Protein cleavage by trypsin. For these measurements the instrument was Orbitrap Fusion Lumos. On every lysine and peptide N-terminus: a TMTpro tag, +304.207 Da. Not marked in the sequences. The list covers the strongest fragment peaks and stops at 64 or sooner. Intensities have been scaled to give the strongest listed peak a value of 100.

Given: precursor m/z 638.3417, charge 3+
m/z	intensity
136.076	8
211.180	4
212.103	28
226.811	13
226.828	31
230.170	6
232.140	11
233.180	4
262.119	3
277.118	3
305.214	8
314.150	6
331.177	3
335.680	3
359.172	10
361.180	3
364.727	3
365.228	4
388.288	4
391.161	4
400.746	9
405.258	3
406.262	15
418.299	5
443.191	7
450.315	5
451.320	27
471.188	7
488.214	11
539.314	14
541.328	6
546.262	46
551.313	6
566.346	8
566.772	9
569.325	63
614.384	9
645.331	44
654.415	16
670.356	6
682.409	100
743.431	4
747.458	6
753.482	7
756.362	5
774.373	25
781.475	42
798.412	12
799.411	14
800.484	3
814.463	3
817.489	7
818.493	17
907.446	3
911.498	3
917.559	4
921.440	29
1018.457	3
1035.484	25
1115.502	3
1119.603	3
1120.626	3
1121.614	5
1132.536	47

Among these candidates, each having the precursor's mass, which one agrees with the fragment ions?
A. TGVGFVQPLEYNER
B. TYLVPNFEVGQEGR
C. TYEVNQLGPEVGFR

B fits best. The number of matched b and y ions is 1 for A, 13 for B and 2 for C.

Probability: 99%
Peaks accounted for: y2 at 232.14, y3 at 361.18, y5 at 546.26, y6 at 645.33, y7 at 774.37, y8 at 921.44, y9 at 1035.48, y10 at 1132.54, y10^2+ at 566.77, b1 at 406.26, b2 at 569.33, b3 at 682.41, b4 at 781.48, y7-H2O at 756.36, y9-NH3 at 1018.46, y10-NH3 at 1115.50, b2-H2O at 551.31, a2 at 541.33, a3 at 654.42, a4 at 753.48, int(PN) at 212.10, int(NF) at 262.12, int(FE) at 277.12, int(PNF) at 359.17, int(NFE) at 391.16, int(PNFE) at 488.21, imm. Y at 136.08, whole tag at 305.21